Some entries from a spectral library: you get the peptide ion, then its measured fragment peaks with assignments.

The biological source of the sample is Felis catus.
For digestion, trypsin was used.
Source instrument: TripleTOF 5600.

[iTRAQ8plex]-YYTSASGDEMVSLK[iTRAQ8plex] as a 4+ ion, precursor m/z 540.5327
104.052 <174> <immonium M>,
130.086 <94>,
133.041 <105>,
136.075 <778> <immonium Y>,
139.086 <111>,
141.092 <116>,
143.109 <158>,
145.105 <270>,
147.108 <137>,
149.116 <118>,
153.107 <118>,
158.079 <134>,
159.101 <120>,
163.099 <102>,
173.127 <182>,
175.122 <118>,
198.090 <94>,
201.183 <525>,
203.182 <240>,
205.190 <214>,
215.120 <103>,
219.193 <349>,
221.195 <286>,
223.205 <207>,
245.075 <110>,
260.092 <160>,
304.225 <102>,
305.209 <327>,
313.119 <102>,
362.225 <102>,
362.246 <110>,
371.119 <118>,
376.243 <102>,
418.290 <122>,
420.239 <173>,
440.268 <131>,
451.308 <999>,
451.326 <729> <y1+>,
463.275 <102>,
468.271 <881> <b1+>,
477.254 <498>,
546.282 <126>,
564.271 <189>,
564.293 <310>,
564.380 <118>,
564.413 <236> <y2+>,
578.304 <102>,
631.339 <267> <b2+>,
649.326 <110>,
649.349 <110>,
651.408 <173>,
651.438 <478> <y3+>,
695.341 <154>,
714.352 <165>,
732.370 <102>,
750.502 <128> <y4+>,
762.461 <102>,
801.403 <110> <b4-H2O+>,
810.359 <160>,
810.382 <136>,
890.461 <102> <b5+>,
1007.454 <134>,
1149.515 <122> <b8+>,
1169.457 <104>
Posterior probability: 0.99

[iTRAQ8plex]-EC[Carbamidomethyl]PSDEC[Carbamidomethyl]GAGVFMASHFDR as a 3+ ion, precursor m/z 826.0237
110.073 <149> <immonium H>,
133.044 <179> <immonium C(cam)>,
145.103 <179>,
175.123 <390>,
201.187 <256>,
203.183 <194>,
219.194 <254>,
251.122 <164>,
282.105 <285>,
285.143 <180>,
401.164 <168>,
429.164 <179> <int. PSDE>,
433.270 <194>,
434.251 <865> <b1+>,
434.270 <380>,
435.112 <150>,
437.217 <333> <y3+>,
451.312 <224>,
460.161 <243>,
503.270 <198>,
503.289 <154>,
546.252 <164> <y9-H2O++>,
557.237 <164> <y4-NH3+>,
558.250 <150>,
566.286 <406> <a2+>,
574.280 <254> <y4+>,
576.275 <266> <b2-H2O+>,
589.187 <183>,
593.290 <209>,
594.286 <999> <b2+>,
594.307 <346>,
661.286 <164>,
661.307 <517> <y5+>,
661.329 <164>,
732.336 <632> <y6+>,
732.358 <482>,
778.352 <329>,
863.368 <464> <y7+>,
863.403 <481>,
864.388 <463>,
893.368 <420> <y16++>,
893.400 <529> <b5+>,
893.448 <194>,
992.430 <232> <y8-H2O+>,
994.445 <243> <a6+>,
1010.425 <681>,
1010.469 <756> <y8+>,
1010.515 <194>,
1011.454 <315>,
1011.490 <164>,
1022.399 <179>,
1022.441 <334> <b6+>,
1109.519 <239> <y9+>,
1147.509 <508>,
1166.544 <478> <y10+>,
1166.589 <299>,
1182.482 <164> <b7+>,
1237.613 <172>,
1239.486 <259> <b8+>,
1294.601 <456> <y12+>,
1346.797 <183>,
1367.517 <434>,
1367.549 <164> <b10+>,
1368.587 <179>
Posterior probability: 0.99